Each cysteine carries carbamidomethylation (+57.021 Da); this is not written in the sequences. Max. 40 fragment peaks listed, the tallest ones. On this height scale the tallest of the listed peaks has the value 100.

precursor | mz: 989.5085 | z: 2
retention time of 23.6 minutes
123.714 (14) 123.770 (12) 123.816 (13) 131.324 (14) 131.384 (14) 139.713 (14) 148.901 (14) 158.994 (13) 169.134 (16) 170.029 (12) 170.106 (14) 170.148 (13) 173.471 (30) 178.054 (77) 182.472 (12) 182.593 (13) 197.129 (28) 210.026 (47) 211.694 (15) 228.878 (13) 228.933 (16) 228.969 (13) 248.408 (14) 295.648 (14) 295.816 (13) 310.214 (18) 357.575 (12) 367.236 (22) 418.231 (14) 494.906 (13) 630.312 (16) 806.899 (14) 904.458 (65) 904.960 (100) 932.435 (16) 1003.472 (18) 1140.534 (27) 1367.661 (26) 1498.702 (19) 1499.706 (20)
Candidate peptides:
1. GIPVIMGGIHATSNPDEAAK (90%)
Mods: none
Calculated monoisotopic mass: 1976.9990 Da
Error: +1.8 ppm
Bonds covered: 9 of 19
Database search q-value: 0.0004
Measured neutral mass: 1977.002 Da
Matched peaks:
123.714 (14)(?) 123.770 (12)(?) 123.816 (13)(?) 131.324 (14)(?) 131.384 (14)(?) 139.713 (14)(?) 148.901 (14)(?) 158.994 (13)(?) 169.134 (16)(?) 170.029 (12)(?) 170.106 (14)(?) 170.148 (13)(?) 173.471 (30)(?) 178.054 (77)(?) 182.472 (12)(?) 182.593 (13)(?) 197.129 (28)(?) 210.026 (47)(?) 211.694 (15)(?) 228.878 (13)(?) 228.933 (16)(?) 228.969 (13)(?) 248.408 (14)(?) 295.648 (14)(?) 295.816 (13)(?) 310.214 (18)(IPV internal) 357.575 (12)(?) 367.236 (22)(b4) 418.231 (14)(y4) 494.906 (13)(?) 630.312 (16)(y6) 806.899 (14)(?) 904.458 (65)(y18++) 904.960 (100)(y18++ 13C) 932.435 (16)(y9) 1003.472 (18)(y10) 1140.534 (27)(y11) 1367.661 (26)(y14) 1498.702 (19)(y15) 1499.706 (20)(y15 13C)

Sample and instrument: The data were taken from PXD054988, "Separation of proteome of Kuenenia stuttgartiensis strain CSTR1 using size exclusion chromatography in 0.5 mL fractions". Taxon: Candidatus Kuenenia stuttgartensis. Enzyme used for proteolysis: trypsin. Instrument = Orbitrap Fusion; fragmentation = HCD.